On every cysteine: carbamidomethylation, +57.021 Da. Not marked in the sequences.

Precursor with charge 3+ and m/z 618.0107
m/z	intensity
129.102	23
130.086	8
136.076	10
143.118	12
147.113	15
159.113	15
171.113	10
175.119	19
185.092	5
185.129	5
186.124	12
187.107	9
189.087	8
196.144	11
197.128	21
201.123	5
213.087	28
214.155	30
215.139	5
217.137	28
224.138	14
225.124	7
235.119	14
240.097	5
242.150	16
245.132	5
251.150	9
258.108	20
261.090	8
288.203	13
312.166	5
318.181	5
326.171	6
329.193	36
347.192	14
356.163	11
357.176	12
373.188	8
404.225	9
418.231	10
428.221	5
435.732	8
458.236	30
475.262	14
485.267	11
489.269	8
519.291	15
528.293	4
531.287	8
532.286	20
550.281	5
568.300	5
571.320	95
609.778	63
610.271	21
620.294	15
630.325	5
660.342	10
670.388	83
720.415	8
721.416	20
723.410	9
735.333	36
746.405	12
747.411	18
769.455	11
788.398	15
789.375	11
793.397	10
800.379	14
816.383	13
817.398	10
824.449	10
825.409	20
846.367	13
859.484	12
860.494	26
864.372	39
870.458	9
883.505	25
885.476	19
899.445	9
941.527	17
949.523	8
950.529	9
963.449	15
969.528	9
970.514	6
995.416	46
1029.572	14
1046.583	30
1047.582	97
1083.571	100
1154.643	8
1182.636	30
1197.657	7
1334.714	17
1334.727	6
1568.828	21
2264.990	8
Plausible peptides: {"LGIPHHASGVNVVIEGPR": "99%"}
Molecular formula: C82H134N26O23
Calculated monoisotopic mass: 1851.0115 Da
Precursor mass error: -0.7 ppm
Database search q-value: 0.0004
Species: Nematostella vectensis
Precursor neutral mass: 1851.010 Da
Peak labels: {"143.118": "a2", "171.113": "b2", "175.119": "y1", "312.166": "y3-NH3", "329.193": "y3", "435.732": "b9^2+", "458.236": "y4", "485.267": "b10^2+", "571.320": "y5", "670.388": "y6", "769.455": "y7", "870.458": "b9", "883.505": "y8", "941.527": "a10", "969.528": "b10", "1083.571": "b11", "1154.643": "a12", "1182.636": "b12", "1197.657": "y12", "1334.714": "y13", "1568.828": "y15"}

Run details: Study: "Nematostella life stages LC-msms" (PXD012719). The sample under study is from Nematostella vectensis. The peptides result from digestion with trypsin. What were the spectra measured on? Q Exactive. Note that fragments of known charge are reported as if singly charged.